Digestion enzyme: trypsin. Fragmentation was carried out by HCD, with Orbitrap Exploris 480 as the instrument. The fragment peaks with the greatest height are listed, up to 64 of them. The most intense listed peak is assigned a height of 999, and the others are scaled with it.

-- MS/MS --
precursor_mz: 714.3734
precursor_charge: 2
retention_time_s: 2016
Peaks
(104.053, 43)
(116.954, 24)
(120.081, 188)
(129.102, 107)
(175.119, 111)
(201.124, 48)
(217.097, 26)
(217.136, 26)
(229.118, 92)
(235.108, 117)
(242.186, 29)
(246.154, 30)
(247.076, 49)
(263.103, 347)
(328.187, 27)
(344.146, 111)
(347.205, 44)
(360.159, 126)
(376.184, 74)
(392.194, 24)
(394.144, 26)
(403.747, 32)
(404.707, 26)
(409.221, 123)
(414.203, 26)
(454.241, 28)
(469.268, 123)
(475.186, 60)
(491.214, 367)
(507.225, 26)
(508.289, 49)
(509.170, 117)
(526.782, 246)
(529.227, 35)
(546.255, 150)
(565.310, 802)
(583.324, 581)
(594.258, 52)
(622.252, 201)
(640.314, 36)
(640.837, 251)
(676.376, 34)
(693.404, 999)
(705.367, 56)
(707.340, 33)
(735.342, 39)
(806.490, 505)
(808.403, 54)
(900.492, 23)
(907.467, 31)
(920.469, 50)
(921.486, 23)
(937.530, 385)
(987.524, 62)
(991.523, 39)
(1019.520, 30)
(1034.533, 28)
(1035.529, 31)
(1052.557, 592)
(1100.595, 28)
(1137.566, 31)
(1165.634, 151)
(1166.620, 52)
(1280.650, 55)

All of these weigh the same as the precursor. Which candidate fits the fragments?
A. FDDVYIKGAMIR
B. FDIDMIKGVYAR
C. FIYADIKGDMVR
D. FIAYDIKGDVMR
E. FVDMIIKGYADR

The peptide is FDIDMIKGVYAR (B). The b and y ions that match come to 6 for A, 22 for B, 4 for C, 4 for D and 3 for E.

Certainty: firm
Interpreted peaks: {"y1 +R": 175.119, "y2 +A": 246.154, "y3 +Y": 409.221, "y4 +V": 508.289, "y5 +G": 565.310, "y6 +K": 693.404, "y6^2": 347.205, "y7 +I": 806.490, "y7^2": 403.747, "y8 +M": 937.530, "y8^2": 469.268, "y9 +D": 1052.557, "y9^2": 526.782, "y10 +I": 1165.634, "y10^2": 583.324, "y11^2 +D": 640.837, "b2 +FD": 263.103, "b3 +I": 376.184, "b4 +D": 491.214, "b5 +M": 622.252, "b6 +I": 735.342, "b9 +KGV": 1019.520, "y3-NH3": 392.194, "y6-NH3": 676.376, "y9-NH3": 1035.529, "a2": 235.108, "a5": 594.258, "a6": 707.340, "a9": 991.523, "p-H2O^2": 705.367, "internal DI-CO": 201.124, "internal DI": 229.118, "internal IK": 242.186, "internal DM": 247.076, "internal DID": 344.146, "internal IDM": 360.159, "internal DIDM": 475.186, "immonium M": 104.053, "immonium F": 120.081}